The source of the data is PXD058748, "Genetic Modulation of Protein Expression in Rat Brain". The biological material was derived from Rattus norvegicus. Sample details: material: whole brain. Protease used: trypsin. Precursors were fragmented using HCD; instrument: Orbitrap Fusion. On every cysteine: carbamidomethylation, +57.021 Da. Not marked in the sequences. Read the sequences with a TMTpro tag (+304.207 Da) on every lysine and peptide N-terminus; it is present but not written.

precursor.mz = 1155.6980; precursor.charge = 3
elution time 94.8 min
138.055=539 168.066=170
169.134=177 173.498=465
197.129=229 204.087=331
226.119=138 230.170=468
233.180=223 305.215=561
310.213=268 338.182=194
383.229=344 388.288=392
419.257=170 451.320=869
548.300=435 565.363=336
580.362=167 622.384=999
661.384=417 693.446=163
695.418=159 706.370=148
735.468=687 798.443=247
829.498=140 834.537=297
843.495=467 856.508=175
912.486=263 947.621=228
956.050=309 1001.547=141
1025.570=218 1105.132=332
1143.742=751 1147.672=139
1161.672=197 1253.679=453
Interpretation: NELHNLLDKPQLQGIPVLVLGNK
Confidence: 0.99
Modified residues: only the fixed ones | Chemical formula: C139[13C]21H269N35[15N]6O42 | Calculated monoisotopic mass: 3464.0700 Da | Error: +0.6 ppm | Residues whose order the peaks leave open: L7-D8, P10-Q11, L12-G14, P16-V17
Ions assigned: 169.134 (internal PV-CO) | 197.129 (internal PV) | 226.119 (internal PQ) | 305.215 (cleaved tag) | 310.213 (internal IPV) | 419.257 (b1) | 451.320 (y1) | 548.300 (b2) | 565.363 (y2) | 622.384 (y3) | 661.384 (b3) | 735.468 (y4) | 798.443 (b4) | 834.537 (y5) | 843.495 (b9++) | 912.486 (b5) | 947.621 (y6) | 956.050 (b11++) | 1025.570 (b6) | 1105.132 (b14++) | 1143.742 (y8) | 1161.672 (b15++) | 1253.679 (b8)